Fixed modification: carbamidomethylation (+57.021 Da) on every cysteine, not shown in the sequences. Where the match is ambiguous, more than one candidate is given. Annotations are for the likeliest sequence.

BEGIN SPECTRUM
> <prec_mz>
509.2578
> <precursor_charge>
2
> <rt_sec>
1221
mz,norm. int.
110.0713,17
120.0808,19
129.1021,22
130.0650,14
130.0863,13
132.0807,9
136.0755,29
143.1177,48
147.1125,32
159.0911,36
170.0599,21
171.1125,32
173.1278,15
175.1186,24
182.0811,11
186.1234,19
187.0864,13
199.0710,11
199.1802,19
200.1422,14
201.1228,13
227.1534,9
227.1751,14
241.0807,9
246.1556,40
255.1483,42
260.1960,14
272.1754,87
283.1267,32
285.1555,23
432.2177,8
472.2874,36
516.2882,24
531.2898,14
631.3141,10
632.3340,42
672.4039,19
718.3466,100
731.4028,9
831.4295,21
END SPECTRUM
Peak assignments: 718.3466 -> y_7+; 272.1754 -> a_2+; 159.0911 -> W immonium; 516.2882 -> y_5+; 175.1186 -> y_1+; 831.4295 -> y_8+; 631.3141 -> y_6+
Hits:
1) WISDNGGLR 0.99
Modified residues: none
Theoretical neutral mass: 1016.5039 Da
Mass error: -2.8 ppm
Explained intensity: 31%
Stretches of unproven order: N5-L8
Probably co-isolated: GLNVTVADAR, charge 2, m/z 508.28; its peaks: 171.1125 -> b_2+; 246.1556 -> y_2+; 285.1555 -> b_3+; 432.2177 -> y_4+; 531.2898 -> y_5+; 632.3340 -> y_6+; 731.4028 -> y_7+

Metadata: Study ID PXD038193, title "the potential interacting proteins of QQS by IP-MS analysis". The material is from Arabidopsis thaliana. The sample: material: anthers; time: flower stage 12-15; genotype: QQS overexpression (35S:QQS-GFP); extract: anti-GFP immunoprecipitation. Proteins were digested with trypsin. MS2 spectra: HCD, acquired on LTQ.